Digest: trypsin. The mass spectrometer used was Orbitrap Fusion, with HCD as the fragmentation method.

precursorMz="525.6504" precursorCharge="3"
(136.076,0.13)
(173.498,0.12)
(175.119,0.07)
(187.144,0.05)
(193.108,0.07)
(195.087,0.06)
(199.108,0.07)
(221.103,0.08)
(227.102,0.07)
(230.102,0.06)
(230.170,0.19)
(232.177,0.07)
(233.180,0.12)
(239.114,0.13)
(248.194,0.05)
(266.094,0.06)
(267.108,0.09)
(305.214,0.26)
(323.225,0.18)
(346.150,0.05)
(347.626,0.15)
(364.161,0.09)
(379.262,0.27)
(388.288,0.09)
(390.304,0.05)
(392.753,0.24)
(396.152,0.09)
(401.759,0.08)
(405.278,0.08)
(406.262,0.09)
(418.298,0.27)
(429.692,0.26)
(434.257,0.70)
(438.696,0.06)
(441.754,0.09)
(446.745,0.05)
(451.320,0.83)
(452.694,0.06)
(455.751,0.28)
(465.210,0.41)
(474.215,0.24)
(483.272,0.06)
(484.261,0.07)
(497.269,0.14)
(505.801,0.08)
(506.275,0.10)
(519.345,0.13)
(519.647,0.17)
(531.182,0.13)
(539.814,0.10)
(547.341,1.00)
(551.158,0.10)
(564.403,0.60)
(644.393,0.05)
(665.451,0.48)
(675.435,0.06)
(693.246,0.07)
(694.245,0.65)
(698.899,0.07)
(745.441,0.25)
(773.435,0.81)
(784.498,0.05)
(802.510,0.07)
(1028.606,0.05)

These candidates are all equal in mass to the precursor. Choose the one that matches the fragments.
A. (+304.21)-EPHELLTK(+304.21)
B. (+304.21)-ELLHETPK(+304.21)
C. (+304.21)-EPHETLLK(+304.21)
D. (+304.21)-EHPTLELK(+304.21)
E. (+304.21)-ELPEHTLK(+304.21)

The answer is E, (+304.21)-ELPEHTLK(+304.21). Matches (b and y ions) = 4 for A, 4 for B, 4 for C, 5 for D and 12 for E.

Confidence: 99%
Matched peaks: 451.320 [y1], 564.403 [y2], 665.451 [y3], 802.510 [y4], 401.759 [y4 2+], 1028.606 [y6], 434.257 [b1], 547.341 [b2], 644.393 [b3], 773.435 [b4], 455.751 [b5 2+], 506.275 [b6 2+], 784.498 [y4-H2O], 392.753 [y4-H2O 2+], 505.801 [y6-H2O 2+], 446.745 [b5-H2O 2+], 497.269 [b6-H2O 2+], 406.262 [a1], 519.345 [a2], 745.441 [a4], 519.647 [precursor-H2O 3+], 199.108 [int. PE-CO], 221.103 [int. HT-H2O], 227.102 [int. PE], 239.114 [int. HT], 267.108 [int. EH], 346.150 [int. PEH-H2O], 364.161 [int. PEH], 465.210 [int. PEHT], 305.214 [intact tag]